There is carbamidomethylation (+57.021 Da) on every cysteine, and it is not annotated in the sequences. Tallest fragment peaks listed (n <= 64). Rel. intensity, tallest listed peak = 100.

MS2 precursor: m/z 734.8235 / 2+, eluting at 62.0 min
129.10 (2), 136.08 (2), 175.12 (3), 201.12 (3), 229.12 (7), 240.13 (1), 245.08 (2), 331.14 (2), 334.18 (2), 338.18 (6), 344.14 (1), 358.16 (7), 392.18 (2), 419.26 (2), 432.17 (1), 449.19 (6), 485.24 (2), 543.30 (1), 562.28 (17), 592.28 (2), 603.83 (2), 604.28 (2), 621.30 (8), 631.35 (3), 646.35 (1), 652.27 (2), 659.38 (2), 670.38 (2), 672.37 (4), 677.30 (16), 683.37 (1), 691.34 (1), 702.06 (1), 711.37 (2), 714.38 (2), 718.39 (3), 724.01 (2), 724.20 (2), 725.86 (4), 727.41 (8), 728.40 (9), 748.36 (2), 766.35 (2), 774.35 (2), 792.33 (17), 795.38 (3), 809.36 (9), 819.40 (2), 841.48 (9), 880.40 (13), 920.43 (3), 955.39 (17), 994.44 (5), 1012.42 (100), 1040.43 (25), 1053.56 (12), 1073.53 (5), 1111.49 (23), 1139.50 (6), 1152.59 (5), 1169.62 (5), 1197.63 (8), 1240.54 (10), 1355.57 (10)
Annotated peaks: 1012.42 [y9], 1111.49 [y10], 955.39 [y8], 792.33 [b7], 562.28 [y5], 677.30 [b6], 1240.54 [y11], 1355.57 [y12], 358.16 [b3], 229.12 [b2], 449.19 [y4], 175.12 [y1], 201.12 [a2], 245.08 [internal DE], 392.18 [y3], 136.08 [imm Y], 432.17 [y4-NH3], 344.14 [internal DEV]
Possible sequences:
  LDEVGYDDIGGCR, probability 99%
Molecular formula: C60H93N17O24S; Monoisotopic mass: 1467.6300 Da; Matched intensity: 55%; Bond coverage: 11 of 12

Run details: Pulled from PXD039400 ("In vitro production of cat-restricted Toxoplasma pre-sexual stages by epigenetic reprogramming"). Species listed for the study: Homo sapiens and Toxoplasma gondii RH. Recorded for this sample: strain: RH AP2XII-1 mAID / AP2XI-2 mAID; material: infected human foreskin fibroblast cells; genotype: AP2XII-1 and AP2XI-2 conditional double knockdown (auxin-inducible degron); treatment: indole-3-acetic acid (AP2 depletion); time: 48 h; medium: DMEM with 10% fetal bovine serum. Enzyme used for proteolysis: trypsin. Data acquired on Q Exactive HF.